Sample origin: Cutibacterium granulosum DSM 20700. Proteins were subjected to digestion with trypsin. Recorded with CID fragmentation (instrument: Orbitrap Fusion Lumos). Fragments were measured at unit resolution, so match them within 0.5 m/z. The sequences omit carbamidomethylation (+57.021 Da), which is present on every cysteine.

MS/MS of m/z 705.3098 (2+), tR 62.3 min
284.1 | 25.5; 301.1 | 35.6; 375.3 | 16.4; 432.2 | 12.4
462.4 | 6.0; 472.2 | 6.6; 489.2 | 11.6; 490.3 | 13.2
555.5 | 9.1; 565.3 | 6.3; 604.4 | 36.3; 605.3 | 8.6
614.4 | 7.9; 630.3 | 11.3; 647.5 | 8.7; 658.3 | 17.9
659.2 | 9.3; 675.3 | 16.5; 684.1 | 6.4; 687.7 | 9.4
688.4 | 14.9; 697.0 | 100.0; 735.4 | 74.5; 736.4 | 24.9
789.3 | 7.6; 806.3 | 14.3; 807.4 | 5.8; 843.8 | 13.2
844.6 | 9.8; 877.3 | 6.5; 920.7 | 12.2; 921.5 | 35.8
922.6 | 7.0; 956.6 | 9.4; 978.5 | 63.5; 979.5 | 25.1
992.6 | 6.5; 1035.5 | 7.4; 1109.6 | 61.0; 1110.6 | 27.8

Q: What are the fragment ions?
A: 735.4 y6+, 978.5 y8+, 1109.6 y9+, 604.4 y5+, 921.5 y7+, 301.1 b2+, 1110.6 y9+ isotope, 284.1 b2-NH3+, 979.5 y8+ isotope, 736.4 y6+ isotope, 658.3 b5-NH3+, 675.3 b5+, 375.3 y3+, 806.3 b6+, 490.3 y4+, 432.2 b3+, 489.2 b4+, 659.2 b5-NH3+ isotope, 555.5 y9++, 605.3 y5+ isotope, 789.3 b6-NH3+, 1035.5 b8+, 922.6 y7+ isotope, 472.2 b4-NH3+, 807.4 b6+ isotope

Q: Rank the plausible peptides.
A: WNMGWMNDSLR 99%

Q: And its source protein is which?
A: 1,4-alpha-glucan branching enzyme GlgB (glgB, A0A9X5LV47), residues 385 to 395; it is shared, with other genes numbering 1.

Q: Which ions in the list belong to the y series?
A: y3, y4, y5, y6, y7, y8 and y9.